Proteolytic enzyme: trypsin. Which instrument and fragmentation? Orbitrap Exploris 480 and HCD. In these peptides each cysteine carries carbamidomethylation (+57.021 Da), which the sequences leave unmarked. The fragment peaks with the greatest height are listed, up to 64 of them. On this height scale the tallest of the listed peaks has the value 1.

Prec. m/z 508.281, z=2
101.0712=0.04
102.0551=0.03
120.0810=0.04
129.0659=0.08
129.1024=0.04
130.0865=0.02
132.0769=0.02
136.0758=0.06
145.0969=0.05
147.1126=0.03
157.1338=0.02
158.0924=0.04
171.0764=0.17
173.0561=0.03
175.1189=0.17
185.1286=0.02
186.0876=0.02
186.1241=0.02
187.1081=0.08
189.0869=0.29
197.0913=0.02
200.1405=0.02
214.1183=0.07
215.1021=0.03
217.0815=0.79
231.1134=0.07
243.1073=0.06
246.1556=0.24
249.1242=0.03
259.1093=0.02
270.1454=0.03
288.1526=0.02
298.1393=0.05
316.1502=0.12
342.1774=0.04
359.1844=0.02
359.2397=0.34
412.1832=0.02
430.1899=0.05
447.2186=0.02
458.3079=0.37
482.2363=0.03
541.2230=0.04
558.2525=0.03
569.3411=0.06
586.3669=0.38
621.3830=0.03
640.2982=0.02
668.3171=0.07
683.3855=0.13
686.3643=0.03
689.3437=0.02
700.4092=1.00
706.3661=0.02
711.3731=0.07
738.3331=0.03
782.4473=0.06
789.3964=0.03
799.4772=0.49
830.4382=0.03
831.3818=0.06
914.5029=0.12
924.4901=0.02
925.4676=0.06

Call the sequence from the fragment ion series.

Precursor m/z = 508.281, charge = 2+, neutral mass = 1014.547 Da.

The y series goes from the C-terminus, and its starting value is water plus a proton (19.018):
y1 175.1189: +156.1011 = R
y2 246.1556: +71.0367 = A
y3 359.2397: +113.0841 = L/I
y4 458.3079: +99.0682 = V
y5 586.3669: +128.0590 = Q
y6 700.4092: +114.0423 = N
y7 799.4772: +99.0680 = V
y8 914.5029: +115.0257 = D
Subtract the last y ion from the whole peptide (MH+): 101.05 = T

b series, read from the N-terminus, starting from a proton (1.007):
b2 217.0815: +216.0742 = a gap that fits D + T, or E + S (order open)
b3 316.1502: +99.0687 = V
b4 430.1899: +114.0397 = N
b5 558.2525: +128.0626 = Q

The spectrum is assigned to TDVNQVLAR, calculated mass 1014.546 Da. The mass differences alone cannot distinguish L from I.

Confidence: confident
Marked peaks: 101.0712 imm(Q); 157.1338 int LA-CO; 158.0924 y1-NH3; 175.1189 y1; 185.1286 int LA; 186.1241 int VN-CO; 187.1081 int DV-CO; 189.0869 a2; 214.1183 int VN; 215.1021 int DV; 217.0815 b2; 243.1073 int NQ; 246.1556 y2; 288.1526 a3; 298.1393 b3-H2O; 316.1502 b3; 342.1774 int VNQ; 359.2397 y3; 412.1832 b4-H2O; 430.1899 b4; 458.3079 y4; 541.2230 b5-NH3; 558.2525 b5; 569.3411 y5-NH3; 586.3669 y5; 640.2982 b6-NH3; 683.3855 y6-NH3; 700.4092 y6; 782.4473 y7-NH3; 799.4772 y7; 914.5029 y8